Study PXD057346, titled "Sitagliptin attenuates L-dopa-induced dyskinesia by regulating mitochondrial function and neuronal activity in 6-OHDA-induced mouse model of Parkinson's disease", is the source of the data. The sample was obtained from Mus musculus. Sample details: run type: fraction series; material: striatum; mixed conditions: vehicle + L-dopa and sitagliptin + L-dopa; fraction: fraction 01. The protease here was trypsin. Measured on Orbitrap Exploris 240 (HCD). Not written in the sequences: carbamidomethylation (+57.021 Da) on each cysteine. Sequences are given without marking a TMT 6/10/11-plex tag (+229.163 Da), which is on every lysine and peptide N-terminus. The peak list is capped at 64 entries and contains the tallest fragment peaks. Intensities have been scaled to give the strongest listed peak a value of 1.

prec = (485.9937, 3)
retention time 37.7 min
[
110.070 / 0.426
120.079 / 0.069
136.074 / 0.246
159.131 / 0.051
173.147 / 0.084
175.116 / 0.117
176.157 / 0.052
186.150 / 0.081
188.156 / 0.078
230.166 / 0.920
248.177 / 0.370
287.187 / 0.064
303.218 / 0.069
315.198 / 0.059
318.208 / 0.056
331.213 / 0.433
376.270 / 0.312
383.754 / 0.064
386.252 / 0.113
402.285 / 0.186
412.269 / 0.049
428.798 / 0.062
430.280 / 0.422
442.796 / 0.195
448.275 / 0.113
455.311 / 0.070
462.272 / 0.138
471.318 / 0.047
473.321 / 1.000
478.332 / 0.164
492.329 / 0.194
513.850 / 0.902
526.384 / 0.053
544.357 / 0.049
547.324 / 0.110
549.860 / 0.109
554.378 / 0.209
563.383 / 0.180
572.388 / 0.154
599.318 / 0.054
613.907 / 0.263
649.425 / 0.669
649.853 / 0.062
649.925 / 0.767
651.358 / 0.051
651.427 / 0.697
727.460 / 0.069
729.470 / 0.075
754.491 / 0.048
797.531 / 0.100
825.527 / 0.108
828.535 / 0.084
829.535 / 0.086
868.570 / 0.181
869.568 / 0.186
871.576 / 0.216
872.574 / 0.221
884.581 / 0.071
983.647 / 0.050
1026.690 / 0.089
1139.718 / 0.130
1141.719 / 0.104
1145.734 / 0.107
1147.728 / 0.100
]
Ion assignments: 376.270 (y1), 473.321 (y2), 572.388 (y3), 1026.690 (y5), 513.850 (y5^2), 563.383 (y6^2), 331.213 (b1), 430.280 (b2), 884.581 (b4), 442.796 (b4^2), 983.647 (b5), 492.329 (b5^2), 455.311 (y2-H2O), 554.378 (y3-H2O), 412.269 (b2-H2O), 303.218 (a1), 402.285 (a2), 651.427 (internal-PKVP), 230.166 (intact tag)
First choice: TVPKVPK (99%)
Mods: only the fixed ones | Calculated mass: 1454.9793 Da | Precursor error: -13.8 ppm | Order not fixed by the main ion series: P3-K4